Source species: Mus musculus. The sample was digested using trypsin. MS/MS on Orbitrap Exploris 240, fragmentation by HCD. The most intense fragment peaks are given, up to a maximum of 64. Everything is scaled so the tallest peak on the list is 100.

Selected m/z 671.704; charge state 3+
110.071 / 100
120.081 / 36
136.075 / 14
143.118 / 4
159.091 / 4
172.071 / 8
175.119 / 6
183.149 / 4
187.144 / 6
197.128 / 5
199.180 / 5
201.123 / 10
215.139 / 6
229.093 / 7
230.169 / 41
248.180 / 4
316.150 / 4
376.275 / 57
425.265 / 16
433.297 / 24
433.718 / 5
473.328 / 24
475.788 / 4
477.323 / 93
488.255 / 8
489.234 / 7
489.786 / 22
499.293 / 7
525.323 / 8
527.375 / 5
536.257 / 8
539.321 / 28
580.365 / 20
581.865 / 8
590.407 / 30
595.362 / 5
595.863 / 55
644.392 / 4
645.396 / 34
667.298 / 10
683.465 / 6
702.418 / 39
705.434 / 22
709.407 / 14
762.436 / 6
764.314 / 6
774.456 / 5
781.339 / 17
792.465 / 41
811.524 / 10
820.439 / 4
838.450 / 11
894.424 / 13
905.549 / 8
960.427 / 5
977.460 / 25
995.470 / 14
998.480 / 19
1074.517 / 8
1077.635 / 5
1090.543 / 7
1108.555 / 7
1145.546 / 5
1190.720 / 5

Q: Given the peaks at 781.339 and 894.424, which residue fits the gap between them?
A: The distance between the peaks is 113.085, which fits the residue mass of leucine or isoleucine (L/I), 113.084.

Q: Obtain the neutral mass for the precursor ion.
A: The m/z less the proton mass (1.00728), all multiplied by 3, is 2012.090 Da.

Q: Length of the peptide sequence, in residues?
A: It contains 17 residues.

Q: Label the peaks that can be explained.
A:
376.275: y1+ +K[TMT6plex]
477.323: y2+ +T
590.407: y3+ +I
705.434: y4+ +D
792.465: y5+ +S
905.549: y6+ +L
172.071: b2+ +NG
229.093: b3+ +G
536.257: b6+ +LGH
667.298: b7+ +M
781.339: b8+ +N
894.424: b9+ +I
995.470: b10+ +T
1108.555: b11+ +L
774.456: y5-H2O+
764.314: b8-NH3+
977.460: b10-H2O+
489.234: b10-H2O++
1090.543: b11-H2O+
187.144: internal-IT-CO
197.128: internal-IT-H2O
201.123: internal-LS
215.139: internal-IT
316.150: internal-LSD
110.071: immonium H
230.169: tag ion

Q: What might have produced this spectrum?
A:
* NGGLGHMNITLLSDITK[TMT6plex] [99%]